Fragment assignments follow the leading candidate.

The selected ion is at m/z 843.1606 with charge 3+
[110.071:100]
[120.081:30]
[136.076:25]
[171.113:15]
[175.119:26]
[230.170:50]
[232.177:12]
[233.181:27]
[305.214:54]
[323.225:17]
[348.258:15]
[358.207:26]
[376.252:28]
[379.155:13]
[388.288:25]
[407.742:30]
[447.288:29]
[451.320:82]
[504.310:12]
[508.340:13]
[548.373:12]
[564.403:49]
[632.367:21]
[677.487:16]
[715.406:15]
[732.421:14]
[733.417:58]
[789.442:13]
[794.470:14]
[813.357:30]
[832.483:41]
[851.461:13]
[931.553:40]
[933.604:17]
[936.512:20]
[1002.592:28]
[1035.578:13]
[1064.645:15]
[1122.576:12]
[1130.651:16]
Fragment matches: imm. H at 110.071 | y1 at 451.320 | b5 at 733.417 | whole tag at 305.214 | y2 at 564.403 | b6 at 832.483 | b7 at 931.553 | b2 at 447.288 | b1 at 376.252 | b8 at 1002.592 | b4 at 632.367 | y5 at 933.604 | y3 at 677.487 | b9 at 1130.651 | y6 at 1064.645 | a1 at 348.258 | internal VA at 171.113 | b5-H2O at 715.406 | b12++ at 732.421 | b3 at 504.310
Plausible peptides:
  (+304.21)-AAGQTVVAQPVHMQQLLK(+304.21) | 99%
Chemical formula: C100[13C]14H193N27[15N]4O30S | Monoisotopic mass: 2526.4601 Da | Cleavages seen: 14 of 17 | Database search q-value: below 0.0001 | Protein: E1A-binding protein p400 (EP400, Q96L91) | Location: 2951-2968 | Species: Homo sapiens | Neutral mass: 2526.460 Da | Order not shown by the fragments: P10-H12

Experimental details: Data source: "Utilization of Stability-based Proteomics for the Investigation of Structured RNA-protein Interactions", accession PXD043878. Species: Homo sapiens. Conditions of this sample: strain: LNCaP; material: nuclear lysate. Cleaved with trypsin. The mass spectrometer used was Orbitrap Exploris 480, with HCD as the fragmentation method.